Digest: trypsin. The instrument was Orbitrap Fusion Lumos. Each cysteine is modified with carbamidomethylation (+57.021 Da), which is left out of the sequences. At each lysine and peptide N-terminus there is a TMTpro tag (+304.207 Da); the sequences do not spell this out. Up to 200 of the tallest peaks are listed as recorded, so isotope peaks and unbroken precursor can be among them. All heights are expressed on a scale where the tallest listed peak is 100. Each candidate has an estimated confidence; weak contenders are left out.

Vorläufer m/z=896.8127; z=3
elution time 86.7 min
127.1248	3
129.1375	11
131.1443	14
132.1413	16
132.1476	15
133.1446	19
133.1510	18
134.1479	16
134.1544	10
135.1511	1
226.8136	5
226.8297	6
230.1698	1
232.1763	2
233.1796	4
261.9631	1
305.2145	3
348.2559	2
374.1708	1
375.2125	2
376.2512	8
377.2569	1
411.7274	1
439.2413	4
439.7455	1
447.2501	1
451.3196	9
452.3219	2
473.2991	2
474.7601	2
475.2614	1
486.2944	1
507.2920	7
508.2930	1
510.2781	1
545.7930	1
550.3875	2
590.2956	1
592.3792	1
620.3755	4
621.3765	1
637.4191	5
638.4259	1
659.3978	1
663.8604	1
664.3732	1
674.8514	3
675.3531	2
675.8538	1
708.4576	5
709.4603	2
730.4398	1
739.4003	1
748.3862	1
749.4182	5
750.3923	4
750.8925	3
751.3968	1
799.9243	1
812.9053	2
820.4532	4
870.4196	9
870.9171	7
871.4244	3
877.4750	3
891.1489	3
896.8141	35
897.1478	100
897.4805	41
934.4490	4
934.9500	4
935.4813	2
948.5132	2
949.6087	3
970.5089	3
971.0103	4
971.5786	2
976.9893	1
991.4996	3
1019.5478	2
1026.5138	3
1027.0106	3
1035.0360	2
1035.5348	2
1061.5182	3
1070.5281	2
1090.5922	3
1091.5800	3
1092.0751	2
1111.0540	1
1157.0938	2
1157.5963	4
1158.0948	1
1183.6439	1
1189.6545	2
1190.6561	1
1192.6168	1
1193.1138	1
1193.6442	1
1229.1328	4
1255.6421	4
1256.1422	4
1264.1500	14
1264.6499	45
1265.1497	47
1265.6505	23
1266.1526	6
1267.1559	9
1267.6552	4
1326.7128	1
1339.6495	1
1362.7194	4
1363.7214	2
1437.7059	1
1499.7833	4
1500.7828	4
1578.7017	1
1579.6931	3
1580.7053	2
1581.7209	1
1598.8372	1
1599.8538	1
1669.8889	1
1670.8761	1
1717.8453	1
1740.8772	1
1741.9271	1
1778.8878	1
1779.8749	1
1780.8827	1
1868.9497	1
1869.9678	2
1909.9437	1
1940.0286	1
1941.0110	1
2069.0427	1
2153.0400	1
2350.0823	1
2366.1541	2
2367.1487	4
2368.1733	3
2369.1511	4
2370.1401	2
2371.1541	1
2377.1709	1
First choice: AMIEAGAAAVHFEDQLASVK, carrying a sodium ion in place of a proton (+21.982 Da) at an undetermined site (0.90)
Annotated peaks:
ion	m/z
y1	451.3196
y2	550.3875
y3	637.4191
y4	708.4576
y6	949.6087
y9	1362.7194
y10	1499.7833
y10++	750.3923
y11	1598.8372
y11++	799.9243
y12	1669.8889
y16	1940.0286
y16++	970.5089
y17	2069.0427
y17++	1035.0360
y18++	1091.5800
y19++	1157.0938
b1	376.2512
b2	507.2920
b3	620.3755
b4	749.4182
b5	820.4532
b6	877.4750
b7	948.5132
b8	1019.5478
b9	1090.5922
b10	1189.6545
b11	1326.7128
b11++	663.8604
b13++	812.9053
b14++	870.4196
b15++	934.4490
b17++	1026.5138
b18-NH3++	1061.5182
b19-NH3++	1111.0540
a1	348.2559
a3	592.3792
prec+++	896.8141
MIE internal	374.1708
whole tag	305.2145
reporter ion	127.1248
reporter ion	129.1375
reporter ion	131.1443
reporter ion	132.1413
reporter ion	132.1476
reporter ion	133.1446
reporter ion	133.1510
reporter ion	134.1479
reporter ion	134.1544
reporter ion	135.1511
b1 M+1	377.2569
y1 M+1	452.3219
b2 M+1	508.2930
b3 M+1	621.3765
y3 M+1	638.4259
y4 M+1	709.4603
y10++ M+1	750.8925
y10++ M+2	751.3968
b14++ M+1	870.9171
b14++ M+2	871.4244
prec+++ M+1	897.1478
prec+++ M+2	897.4805
b15++ M+1	934.9500
y16++ M+1	971.0103
b17++ M+1	1027.0106
y17++ M+1	1035.5348
y18++ M+1	1092.0751
y19++ M+1	1157.5963
y19++ M+2	1158.0948
b10 M+1	1190.6561
y9 M+1	1363.7214
y10 M+1	1500.7828
y11 M+1	1599.8538